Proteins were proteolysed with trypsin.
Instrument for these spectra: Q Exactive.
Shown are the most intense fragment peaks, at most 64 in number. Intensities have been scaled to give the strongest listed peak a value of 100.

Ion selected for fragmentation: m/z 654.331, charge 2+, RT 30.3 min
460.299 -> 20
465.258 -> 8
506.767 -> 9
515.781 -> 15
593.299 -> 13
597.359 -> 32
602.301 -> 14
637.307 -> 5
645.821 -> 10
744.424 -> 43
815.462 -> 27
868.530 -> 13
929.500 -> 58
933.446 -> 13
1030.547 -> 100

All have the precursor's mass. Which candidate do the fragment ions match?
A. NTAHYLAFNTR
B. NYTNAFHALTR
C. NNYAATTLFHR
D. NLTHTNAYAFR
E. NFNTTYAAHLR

B, namely NYTNAFHALTR.

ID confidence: 99%
Explained peaks: 460.30 = y4, 597.36 = y5, 744.42 = y6, 815.46 = y7, 929.50 = y8, 465.26 = y8²⁺, 1030.55 = y9, 515.78 = y9²⁺, 645.82 = precursor-NH3²⁺